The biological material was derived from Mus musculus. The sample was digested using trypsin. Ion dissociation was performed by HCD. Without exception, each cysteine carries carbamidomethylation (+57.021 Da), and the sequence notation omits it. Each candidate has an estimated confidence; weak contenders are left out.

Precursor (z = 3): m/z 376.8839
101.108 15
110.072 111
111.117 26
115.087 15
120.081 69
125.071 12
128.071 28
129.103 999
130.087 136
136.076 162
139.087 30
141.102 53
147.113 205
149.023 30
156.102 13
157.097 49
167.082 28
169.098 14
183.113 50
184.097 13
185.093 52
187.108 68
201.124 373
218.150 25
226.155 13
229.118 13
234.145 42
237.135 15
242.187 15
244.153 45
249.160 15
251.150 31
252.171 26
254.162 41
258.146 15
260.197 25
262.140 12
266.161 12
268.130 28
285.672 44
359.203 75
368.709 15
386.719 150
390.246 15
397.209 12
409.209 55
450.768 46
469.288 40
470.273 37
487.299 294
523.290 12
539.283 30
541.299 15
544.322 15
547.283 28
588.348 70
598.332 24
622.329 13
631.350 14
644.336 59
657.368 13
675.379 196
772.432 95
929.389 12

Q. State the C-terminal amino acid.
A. Lysine, written K.

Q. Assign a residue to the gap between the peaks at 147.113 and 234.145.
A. Between the peaks lies a gap of 87.032, matching serine (S), for which the residue mass is 87.032.

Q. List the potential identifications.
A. DLKPSTPRSK (very high, 99%)

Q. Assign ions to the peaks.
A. [(101.11, "Imm-K"), (129.10, "y1-H2O+"), (130.09, "y1-NH3+"), (147.11, "y1+"), (157.10, "internal-PS-CO"), (167.08, "internal-PS-H2O"), (185.09, "internal-PS"), (201.12, "a2+"), (226.16, "internal-KP"), (229.12, "b2+"), (234.15, "y2+"), (242.19, "internal-LK"), (244.15, "y4++"), (254.16, "internal-PR"), (285.67, "y5-H2O++"), (386.72, "y7++"), (390.25, "y3+"), (450.77, "y8++"), (469.29, "y4-H2O+"), (470.27, "y4-NH3+"), (487.30, "y4+"), (523.29, "b5-H2O+"), (541.30, "b5+"), (588.35, "y5+"), (657.37, "y6-H2O+"), (675.38, "y6+"), (772.43, "y7+")]

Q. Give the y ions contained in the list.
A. y1, y2, y3, y4, y5, y6, y7 and y8.

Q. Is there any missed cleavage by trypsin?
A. Yes; the enzyme missed 1, after R8.

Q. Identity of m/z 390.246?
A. The identity of the m/z 390.246 peak is y3+: the last 3 residues (RSK), charge 1+.